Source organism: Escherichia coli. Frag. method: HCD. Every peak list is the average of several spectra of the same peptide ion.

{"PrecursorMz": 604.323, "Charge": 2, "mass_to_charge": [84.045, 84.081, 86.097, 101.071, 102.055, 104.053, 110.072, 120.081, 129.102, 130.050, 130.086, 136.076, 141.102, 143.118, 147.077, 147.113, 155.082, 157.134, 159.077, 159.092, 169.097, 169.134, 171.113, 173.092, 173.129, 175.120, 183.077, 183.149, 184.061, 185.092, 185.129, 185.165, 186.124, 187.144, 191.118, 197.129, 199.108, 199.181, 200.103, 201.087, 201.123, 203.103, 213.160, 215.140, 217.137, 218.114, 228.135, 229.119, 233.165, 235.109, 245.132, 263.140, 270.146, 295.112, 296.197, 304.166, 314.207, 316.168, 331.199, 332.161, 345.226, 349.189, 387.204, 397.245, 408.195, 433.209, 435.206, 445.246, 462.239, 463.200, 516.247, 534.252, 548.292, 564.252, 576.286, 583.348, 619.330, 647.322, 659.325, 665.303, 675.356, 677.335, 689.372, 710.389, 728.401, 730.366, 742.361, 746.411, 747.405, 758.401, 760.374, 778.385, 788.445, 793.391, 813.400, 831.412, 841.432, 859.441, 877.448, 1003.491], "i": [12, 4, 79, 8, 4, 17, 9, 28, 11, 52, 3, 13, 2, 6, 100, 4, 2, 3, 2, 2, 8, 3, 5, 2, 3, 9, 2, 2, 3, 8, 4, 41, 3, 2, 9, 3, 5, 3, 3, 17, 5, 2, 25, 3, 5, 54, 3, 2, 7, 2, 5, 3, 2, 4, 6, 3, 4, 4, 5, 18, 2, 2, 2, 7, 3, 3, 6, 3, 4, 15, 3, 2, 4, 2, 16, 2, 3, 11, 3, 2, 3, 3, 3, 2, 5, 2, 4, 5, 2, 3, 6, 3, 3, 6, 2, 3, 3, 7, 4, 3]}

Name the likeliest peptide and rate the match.
- IVTTPAYMLAQ | 99%

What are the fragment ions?
y1 at 147.077, immonium L/I at 86.097, y2 at 218.114, y1-NH3 at 130.050, a2 at 185.165, b2 at 213.160, int(PAY) at 332.161, immonium M at 104.053, y2-NH3 at 201.087, int(PAYML) at 576.286, int(PAYM) at 463.200, immonium Y at 136.076, immonium Q-NH3 at 84.045, int(PAYMLA) at 647.322, int(PA) at 169.097, immonium Q at 101.071, int(TT-H2O) at 185.092, b4-H2O at 397.245, b8-H2O at 859.441, b3-H2O at 296.197, y7 at 793.391, b7 at 746.411, int(ML-CO) at 217.137, int(TP-CO) at 171.113, int(ML) at 245.132, int(VT) at 201.123, int(TP) at 199.108, b7-H2O at 728.401, y3 at 331.199, int(YM) at 295.112, y4 at 462.239, b3 at 314.207, b8 at 877.448, int(LA) at 185.129, int(MLA) at 316.168, y2-H2O at 200.103, int(YML) at 408.195, int(VT-CO) at 173.129, int(TPAY) at 433.209, int(LA-CO) at 157.134, b6 at 583.348, int(TT) at 203.103, int(TPA) at 270.146, b7 isotope at 747.405, int(PA-CO) at 141.102, int(AY) at 235.109